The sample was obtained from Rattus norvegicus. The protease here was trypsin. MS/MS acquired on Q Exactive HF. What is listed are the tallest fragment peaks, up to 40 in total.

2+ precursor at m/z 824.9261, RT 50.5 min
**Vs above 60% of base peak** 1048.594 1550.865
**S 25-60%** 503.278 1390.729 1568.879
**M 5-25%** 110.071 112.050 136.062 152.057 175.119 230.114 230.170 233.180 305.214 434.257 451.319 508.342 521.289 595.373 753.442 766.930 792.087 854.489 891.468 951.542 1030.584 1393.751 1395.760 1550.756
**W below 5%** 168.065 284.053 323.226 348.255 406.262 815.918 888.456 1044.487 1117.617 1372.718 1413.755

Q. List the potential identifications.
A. (tmtpro)-ES(ph)PPTGTSGK(tmtpro)
Match confidence: 99%

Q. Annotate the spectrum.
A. y8 = 1048.59, b2-H3PO4 = 503.28, b1 = 434.26, intact tag = 305.21, y7 = 951.54, y5 = 753.44, y3 = 595.37, y1 = 451.32, y2 = 508.34, y6 = 854.49, y8-H2O = 1030.58, p-H2O++ = 815.92, y9-H3PO4 = 1117.62, a1 = 406.26

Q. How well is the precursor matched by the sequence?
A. The error is +0.6 ppm relative to the theoretical m/z of 824.9256.

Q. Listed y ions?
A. y1, y2, y3, y5, y6, y7 and y8.